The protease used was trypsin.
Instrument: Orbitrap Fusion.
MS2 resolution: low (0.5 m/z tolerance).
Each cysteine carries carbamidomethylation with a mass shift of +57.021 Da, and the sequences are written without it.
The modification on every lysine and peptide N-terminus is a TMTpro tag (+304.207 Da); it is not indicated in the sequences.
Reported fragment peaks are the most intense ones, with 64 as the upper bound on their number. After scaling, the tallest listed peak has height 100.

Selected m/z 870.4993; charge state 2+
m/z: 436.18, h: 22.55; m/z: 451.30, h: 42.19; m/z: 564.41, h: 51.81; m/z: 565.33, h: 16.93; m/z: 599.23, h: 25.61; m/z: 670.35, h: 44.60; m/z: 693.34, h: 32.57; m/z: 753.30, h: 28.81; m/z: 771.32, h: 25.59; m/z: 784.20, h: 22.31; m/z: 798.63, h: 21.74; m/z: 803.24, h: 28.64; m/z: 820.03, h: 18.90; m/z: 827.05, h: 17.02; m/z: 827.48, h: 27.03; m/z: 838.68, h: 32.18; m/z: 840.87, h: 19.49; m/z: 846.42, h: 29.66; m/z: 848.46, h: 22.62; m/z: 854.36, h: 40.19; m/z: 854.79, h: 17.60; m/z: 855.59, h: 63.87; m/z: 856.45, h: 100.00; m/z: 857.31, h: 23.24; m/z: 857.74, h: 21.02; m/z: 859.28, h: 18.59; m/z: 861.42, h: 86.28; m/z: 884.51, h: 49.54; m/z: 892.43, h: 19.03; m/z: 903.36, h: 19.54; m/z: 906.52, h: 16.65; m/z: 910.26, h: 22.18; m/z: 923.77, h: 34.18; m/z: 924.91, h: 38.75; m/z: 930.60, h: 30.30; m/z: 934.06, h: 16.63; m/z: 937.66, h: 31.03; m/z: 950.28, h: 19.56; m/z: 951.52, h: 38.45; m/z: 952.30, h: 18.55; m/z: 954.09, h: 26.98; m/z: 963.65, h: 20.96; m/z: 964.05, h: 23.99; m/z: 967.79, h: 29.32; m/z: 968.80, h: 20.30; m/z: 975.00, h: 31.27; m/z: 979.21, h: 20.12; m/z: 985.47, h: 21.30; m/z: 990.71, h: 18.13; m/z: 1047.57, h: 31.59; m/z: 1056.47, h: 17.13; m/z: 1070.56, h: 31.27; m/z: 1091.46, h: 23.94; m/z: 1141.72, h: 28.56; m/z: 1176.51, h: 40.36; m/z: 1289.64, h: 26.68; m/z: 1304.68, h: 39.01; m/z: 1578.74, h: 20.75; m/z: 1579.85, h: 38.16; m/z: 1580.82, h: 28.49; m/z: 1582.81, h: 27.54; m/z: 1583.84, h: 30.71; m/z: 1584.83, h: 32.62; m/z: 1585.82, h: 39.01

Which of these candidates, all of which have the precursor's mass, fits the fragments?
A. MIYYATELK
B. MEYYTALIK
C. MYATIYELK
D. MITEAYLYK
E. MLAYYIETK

Answer C: MYATIYELK.

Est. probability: 99%
Fragment matches:
436.18 b1
451.30 y1
564.41 y2
565.33 y2 isotope
599.23 b2
670.35 b3
693.34 y3
753.30 b4-H2O
771.32 b4
856.45 y4
857.31 y4 isotope
861.42 p-H2O++
884.51 b5
1047.57 b6
1070.56 y6
1141.72 y7
1176.51 b7
1289.64 b8
1304.68 y8